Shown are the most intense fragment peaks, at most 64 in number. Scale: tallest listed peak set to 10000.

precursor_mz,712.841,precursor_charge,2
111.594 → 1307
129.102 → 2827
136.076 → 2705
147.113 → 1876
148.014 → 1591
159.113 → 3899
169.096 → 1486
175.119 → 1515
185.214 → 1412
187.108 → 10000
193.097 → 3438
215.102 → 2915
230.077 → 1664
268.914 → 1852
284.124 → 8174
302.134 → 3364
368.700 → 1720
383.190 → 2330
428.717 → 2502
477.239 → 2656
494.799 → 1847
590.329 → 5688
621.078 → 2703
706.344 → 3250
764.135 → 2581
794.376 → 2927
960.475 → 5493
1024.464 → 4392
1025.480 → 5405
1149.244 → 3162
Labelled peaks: 147.113 = y1; 590.329 = y5; 794.376 = y7; 1024.464 = y9; 215.102 = b2; 302.134 = b3; 129.102 = y1-H2O; 960.475 = y9-CH4SO; 284.124 = b3-H2O; 383.190 = b4-H2O; 187.108 = a2; 169.096 = int PA
First choice: DVSVTEGM(+15.99)PAQFK (99%)
Share of listed intensity explained: 53%; Residues whose order the peaks leave open: D1-V2, T5-E6, G7-M8, P9-F12

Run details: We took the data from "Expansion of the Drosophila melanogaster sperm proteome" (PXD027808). The sample was taken from Drosophila melanogaster. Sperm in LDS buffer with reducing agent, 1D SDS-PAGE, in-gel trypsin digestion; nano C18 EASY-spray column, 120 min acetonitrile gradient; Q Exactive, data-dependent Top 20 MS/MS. Sample conditions: strain: w1118; material: sperm from seminal vesicles; time: 7 days old; medium: cornmeal medium. The protease used was trypsin. Spectrometer: Q Exactive.